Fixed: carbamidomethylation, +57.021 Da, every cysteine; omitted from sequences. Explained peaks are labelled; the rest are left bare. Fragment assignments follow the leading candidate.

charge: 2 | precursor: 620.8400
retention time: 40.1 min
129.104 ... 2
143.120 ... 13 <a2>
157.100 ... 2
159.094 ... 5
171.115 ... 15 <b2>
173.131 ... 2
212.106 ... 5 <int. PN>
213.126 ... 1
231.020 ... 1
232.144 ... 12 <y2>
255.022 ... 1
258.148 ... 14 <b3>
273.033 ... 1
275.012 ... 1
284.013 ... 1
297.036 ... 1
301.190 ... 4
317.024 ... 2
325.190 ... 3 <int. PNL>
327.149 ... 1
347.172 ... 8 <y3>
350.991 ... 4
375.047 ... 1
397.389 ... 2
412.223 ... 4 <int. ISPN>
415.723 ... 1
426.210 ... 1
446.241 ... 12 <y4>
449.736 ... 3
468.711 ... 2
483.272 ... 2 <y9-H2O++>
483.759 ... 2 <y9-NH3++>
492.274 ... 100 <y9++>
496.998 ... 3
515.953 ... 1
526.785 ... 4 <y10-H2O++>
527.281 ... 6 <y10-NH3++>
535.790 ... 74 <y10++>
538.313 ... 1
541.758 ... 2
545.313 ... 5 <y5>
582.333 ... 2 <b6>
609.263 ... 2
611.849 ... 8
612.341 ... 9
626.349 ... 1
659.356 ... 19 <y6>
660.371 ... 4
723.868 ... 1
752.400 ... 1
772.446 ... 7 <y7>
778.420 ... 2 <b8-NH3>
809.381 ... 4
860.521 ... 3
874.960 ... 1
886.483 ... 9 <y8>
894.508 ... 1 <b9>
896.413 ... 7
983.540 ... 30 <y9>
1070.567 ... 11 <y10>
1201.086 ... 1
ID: GISPNLNVVDGR
Confidence in the match: high
PTMs: none | Monoisotopic mass: 1239.6571 Da | Mass error: +6.7 ppm | Explained intensity: 80% | Source protein: Spindle assembly abnormal protein 6 homolog (SASS6, Q6UVJ0) | Precursor neutral mass: 1239.665 Da | Order not fixed by the main ion series: G1-I2, G11-R12

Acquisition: Source organism: Homo sapiens. Fragmented by HCD.